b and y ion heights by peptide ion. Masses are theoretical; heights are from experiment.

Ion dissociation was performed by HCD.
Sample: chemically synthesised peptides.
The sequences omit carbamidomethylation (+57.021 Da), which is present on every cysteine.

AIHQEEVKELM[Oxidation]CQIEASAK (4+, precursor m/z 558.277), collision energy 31
> 147.11   31 y1
> 185.13   14 b2
> 218.15   17 y2
> 305.18   21 y3
> 309.68   3 y6 2+
> 322.19   21 b3
> 354.67   7 b6 2+
> 376.22   38 y4
> 442.22   14 b11 3+
> 450.25   7 b4
> 505.26   100 y5
> 532.77   17 b9 2+
> 579.29   14 b5
> 589.31   34 b10 2+
> 618.35   93 y6
> 662.83   38 b11 2+
> 708.33   28 b6
> 712.35   3 y12 2+
> 742.85   3 b12 2+
> 746.40   10 y7
> 806.88   10 b13 2+
> 807.40   41 b7
> 906.43   14 y8

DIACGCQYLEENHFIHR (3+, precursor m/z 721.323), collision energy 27
> 175.12   13 y1
> 229.12   75 b2
> 300.16   23 b3
> 312.18   15 y2
> 355.20   1 y5 2+
> 412.22   2 y6 2+
> 425.26   10 y3
> 460.19   3 b4
> 476.74   3 y7 2+
> 517.21   1 b5
> 541.26   4 y8 2+
> 572.33   9 y4
> 597.80   9 y9 2+
> 679.34   14 y10 2+
> 709.39   5 y5
> 743.37   11 y11 2+
> 823.38   17 y12 2+
> 851.89   100 y13 2+
> 931.91   65 y14 2+
> 952.47   7 y7
> 967.43   92 y15 2+
> 1081.52   9 y8
> 1194.60   7 y9
> 1357.66   4 y10
> 1485.72   1 y11

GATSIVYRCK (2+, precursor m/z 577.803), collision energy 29
> 129.07   6 b2
> 147.11   3 y1
> 230.11   15 b3
> 307.14   7 y2
> 317.15   11 b4
> 363.19   4 y5 2+
> 419.73   11 y6 2+
> 430.23   7 b5
> 463.24   45 y3
> 513.77   63 y8 2+
> 529.30   3 b6
> 549.29   8 y9 2+
> 626.31   49 y4
> 725.38   100 y5
> 838.46   32 y6
> 848.46   6 b8
> 925.49   32 y7
> 1008.49   3 b9
> 1026.54   12 y8

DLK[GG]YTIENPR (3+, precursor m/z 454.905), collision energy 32
> 175.12   11 y1
> 229.12   7 b2
> 236.13   1 b3 2+
> 272.17   25 y2
> 314.67   1 y5 2+
> 386.21   33 y3
> 471.26   18 b3
> 489.25   6 b7 2+
> 515.26   100 y4
> 567.80   4 y8 2+
> 628.34   45 y5
> 634.32   5 b4
> 729.39   33 y6
> 735.37   9 b5
> 848.45   2 b6
> 892.45   11 y7

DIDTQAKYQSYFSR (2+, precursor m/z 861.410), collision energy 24
> 175.12   9 y1
> 229.12   11 b2
> 262.15   8 y2
> 344.15   14 b3
> 409.22   11 y3
> 445.19   18 b4
> 539.77   3 y8 2+
> 572.28   8 y4
> 573.25   12 b5
> 575.29   4 y9 2+
> 639.32   11 y10 2+
> 644.29   29 b6
> 659.31   22 y5
> 689.84   100 y11 2+
> 747.35   61 y12 2+
> 772.38   6 b7
> 787.37   32 y6
> 803.90   51 y13 2+
> 935.45   13 b8
> 950.44   75 y7
> 1063.51   9 b9
> 1078.53   42 y8
> 1149.57   39 y9
> 1277.63   11 y10
> 1313.60   3 b11
> 1378.68   4 y11
> 1460.67   3 b12
> 1493.70   5 y12
> 1547.70   1 b13

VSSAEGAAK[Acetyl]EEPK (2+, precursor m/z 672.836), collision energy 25
> 147.11   1 y1
> 187.11   18 b2
> 244.17   32 y2
> 274.14   5 b3
> 345.18   10 b4
> 373.21   10 y3
> 436.23   2 y8 2+
> 474.22   21 b5
> 500.75   11 y9 2+
> 502.25   16 y4
> 531.24   3 b6
> 536.27   8 y10 2+
> 579.79   33 y11 2+
> 602.28   9 b7
> 623.30   19 y12 2+
> 672.36   43 y5
> 743.39   44 y6
> 814.43   19 y7
> 843.42   4 b9
> 871.45   100 y8
> 972.46   5 b10
> 1000.49   53 y9
> 1071.53   19 y10
> 1101.51   10 b11
> 1158.56   29 y11
> 1245.60   10 y12

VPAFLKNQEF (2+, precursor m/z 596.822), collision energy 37
> 166.09   96 y1
> 197.13   83 b2
> 268.17   41 b3
> 415.23   20 b4
> 423.19   10 y3
> 528.32   15 b5
> 537.23   19 y4
> 547.29   32 y9 2+
> 656.41   4 b6
> 665.33   100 y5
> 778.41   69 y6
> 925.48   70 y7
> 996.51   67 y8
> 1093.57   16 y9

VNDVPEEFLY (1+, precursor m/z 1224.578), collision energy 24
> 329.15   4 b3
> 428.21   5 b4
> 654.31   3 b6
> 783.35   10 b7
> 797.37   100 y6
> 896.44   3 y7
> 930.42   20 b8
> 1011.47   1 y8
> 1043.50   30 b9

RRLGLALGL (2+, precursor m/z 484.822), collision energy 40
> 132.10   67 y1
> 189.12   100 y2
> 298.70   14 b5 2+
> 302.21   7 y3
> 313.21   9 b2
> 334.22   91 b6 2+
> 390.76   30 b7 2+
> 419.27   35 b8 2+
> 483.32   5 b4
> 596.40   19 b5
> 667.44   44 b6
> 812.54   7 y8
> 837.54   7 b8

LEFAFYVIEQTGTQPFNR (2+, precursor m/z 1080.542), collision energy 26
> 175.12   8 y1
> 243.13   10 b2
> 289.16   10 y2
> 390.20   11 b3
> 436.23   1 y3
> 461.24   14 b4
> 533.28   100 y4
> 608.31   11 b5
> 661.34   14 y5
> 762.39   8 y6
> 771.37   15 b6
> 819.41   32 y7
> 870.44   24 b7
> 920.46   24 y8
> 983.52   10 b8
> 1048.52   20 y9
> 1112.57   5 b9
> 1177.56   25 y10
> 1240.62   4 b10
> 1290.64   28 y11
> 1341.67   4 b11
> 1389.71   13 y12
> 1552.78   7 y13

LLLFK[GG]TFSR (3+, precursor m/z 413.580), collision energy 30
> 175.12   13 y1
> 227.18   51 b2
> 262.15   21 y2
> 340.26   6 b3
> 376.71   15 y5 2+
> 409.22   35 y3
> 450.24   34 y6 2+
> 506.78   13 y7 2+
> 510.27   100 y4
> 563.32   1 y8 2+
> 752.40   58 y5
> 899.47   40 y6
> 1012.56   4 y7

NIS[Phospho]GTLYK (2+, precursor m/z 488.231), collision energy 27
> 147.11   22 y1
> 310.18   18 y2
> 395.13   4 b3
> 423.26   8 y3
> 524.31   13 y4
> 581.33   100 y5

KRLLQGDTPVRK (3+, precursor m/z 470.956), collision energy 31
> 147.11   14 y1
> 250.17   39 y4 2+
> 256.19   6 b4 2+
> 285.20   3 b2
> 300.70   32 y5 2+
> 303.21   4 y2
> 320.22   5 b5 2+
> 348.73   3 b6 2+
> 386.72   6 y7 2+
> 398.29   2 b3
> 402.28   10 y3
> 406.24   34 b7 2+
> 450.75   2 y8 2+
> 456.77   14 b8 2+
> 499.34   100 y4
> 505.29   1 b9 2+
> 511.37   10 b4
> 600.38   35 y5
> 632.88   6 b11 2+
> 639.43   8 b5
> 641.88   13 y11 2+
> 696.45   5 b6
> 715.41   9 y6
> 772.43   28 y7
> 811.48   22 b7
> 900.49   2 y8
> 912.53   4 b8

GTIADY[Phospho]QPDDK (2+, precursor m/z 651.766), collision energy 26
> 147.11   4 y1
> 159.08   6 b2
> 262.14   6 y2
> 272.16   16 b3
> 343.20   10 b4
> 458.22   1 b5
> 474.22   33 y4
> 480.67   2 y7 2+
> 516.19   14 y8 2+
> 572.73   32 y9 2+
> 602.28   6 y5
> 701.25   1 b6
> 829.31   4 b7
> 845.31   19 y6
> 960.33   69 y7
> 1031.37   100 y8
> 1144.46   8 y9